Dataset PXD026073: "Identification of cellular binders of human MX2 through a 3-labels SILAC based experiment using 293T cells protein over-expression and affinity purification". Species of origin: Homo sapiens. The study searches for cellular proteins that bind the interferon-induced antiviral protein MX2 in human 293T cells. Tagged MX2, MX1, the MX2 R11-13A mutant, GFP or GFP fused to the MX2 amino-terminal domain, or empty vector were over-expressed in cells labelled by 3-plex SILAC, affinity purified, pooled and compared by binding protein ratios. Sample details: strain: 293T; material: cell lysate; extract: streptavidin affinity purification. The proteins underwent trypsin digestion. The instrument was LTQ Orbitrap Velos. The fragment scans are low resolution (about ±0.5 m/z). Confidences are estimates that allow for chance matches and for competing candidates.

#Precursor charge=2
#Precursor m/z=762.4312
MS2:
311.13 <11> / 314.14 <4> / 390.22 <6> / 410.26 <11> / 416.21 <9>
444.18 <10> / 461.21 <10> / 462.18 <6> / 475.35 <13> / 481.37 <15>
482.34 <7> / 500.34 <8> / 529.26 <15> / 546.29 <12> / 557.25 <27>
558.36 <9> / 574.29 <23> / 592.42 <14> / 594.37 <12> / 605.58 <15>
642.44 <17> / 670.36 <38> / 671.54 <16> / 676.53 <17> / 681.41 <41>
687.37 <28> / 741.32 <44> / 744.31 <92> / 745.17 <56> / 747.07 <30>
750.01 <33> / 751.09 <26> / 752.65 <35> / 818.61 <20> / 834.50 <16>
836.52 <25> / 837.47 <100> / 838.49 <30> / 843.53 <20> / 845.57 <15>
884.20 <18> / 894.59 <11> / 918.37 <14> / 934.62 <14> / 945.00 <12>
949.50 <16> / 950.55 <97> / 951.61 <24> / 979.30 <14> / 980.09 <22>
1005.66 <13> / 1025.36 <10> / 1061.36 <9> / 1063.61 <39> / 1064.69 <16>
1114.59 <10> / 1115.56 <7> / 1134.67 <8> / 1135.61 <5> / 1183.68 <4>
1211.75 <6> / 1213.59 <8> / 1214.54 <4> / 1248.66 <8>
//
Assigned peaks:
311.13,y2 +C[+57.0215]K[+4.0251]
410.26,y3 +V
481.37,y4 +A
594.37,y5 +L
681.41,y6 +S
837.47,y8 +GV
950.55,y9 +L
1063.61,y10 +I
1134.67,y11 +A
1248.66,y12 +N
390.22,b4
461.21,b5 +A
574.29,b6 +I
687.37,b7 +L
744.31,b8 +G
843.53,b9 +V
1114.59,b12 +SLA
1213.59,b13 +V
444.18,b5-NH3
557.25,b6-NH3
670.36,b7-NH3
546.29,a6
558.36,b6-NH3 M+1
671.54,b7-NH3 M+1
745.17,b8 M+1
838.49,y8 M+1
951.61,y9 M+1
1064.69,y10 M+1
1115.56,b12 M+1
1135.61,y11 M+1
1214.54,b13 M+1
Match: FGANAILGVSLAVC[+57.0215]K[+4.0251]
Probability: 99%
Modifications: carbamidomethylation on C14 and a SILAC label on K15; Calculated mass: 1522.8479 Da; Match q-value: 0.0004